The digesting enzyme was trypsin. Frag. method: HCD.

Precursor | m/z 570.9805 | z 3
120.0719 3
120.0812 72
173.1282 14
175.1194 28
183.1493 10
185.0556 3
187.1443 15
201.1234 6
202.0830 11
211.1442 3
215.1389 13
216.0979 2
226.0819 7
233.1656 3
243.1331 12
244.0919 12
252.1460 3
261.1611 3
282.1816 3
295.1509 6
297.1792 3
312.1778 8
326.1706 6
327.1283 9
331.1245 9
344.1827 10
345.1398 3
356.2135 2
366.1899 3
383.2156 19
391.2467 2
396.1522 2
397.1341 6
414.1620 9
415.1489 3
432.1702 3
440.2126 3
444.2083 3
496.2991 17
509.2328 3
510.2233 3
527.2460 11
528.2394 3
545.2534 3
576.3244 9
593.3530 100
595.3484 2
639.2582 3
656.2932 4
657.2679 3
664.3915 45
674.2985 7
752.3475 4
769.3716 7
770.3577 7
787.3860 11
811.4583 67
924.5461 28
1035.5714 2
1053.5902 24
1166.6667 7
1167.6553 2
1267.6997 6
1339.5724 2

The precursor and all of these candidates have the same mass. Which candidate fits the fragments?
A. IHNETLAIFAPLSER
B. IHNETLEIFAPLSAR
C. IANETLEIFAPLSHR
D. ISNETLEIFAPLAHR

The answer is D.

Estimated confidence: 0.99
Annotated peaks:
120.08 → immonium F
173.13 → a2
175.12 → y1
183.15 → internal-PL-CO
187.14 → internal-TL-CO
201.12 → b2
202.08 → internal-SN
211.14 → internal-PL
215.14 → internal-TL
216.10 → internal-NE-CO
226.08 → internal-NE-H2O
233.17 → internal-IF-CO
243.13 → internal-LE
244.09 → internal-NE
261.16 → internal-IF
282.18 → internal-APL
295.15 → y2-NH3
297.18 → y5²⁺
312.18 → y2
326.17 → internal-ETL-H2O
327.13 → internal-NET-H2O
331.12 → internal-SNE
344.18 → internal-ETL
345.14 → internal-NET
366.19 → y3-NH3
383.22 → y3
432.17 → internal-SNET
444.21 → b4
496.30 → y4
527.25 → b5-H2O
545.25 → b5
576.32 → y5-NH3
593.35 → y5
664.39 → y6
769.37 → b7-H2O
770.36 → b7-NH3
787.39 → b7
811.46 → y7
924.55 → y8
1035.57 → y9-H2O
1053.59 → y9
1166.67 → y10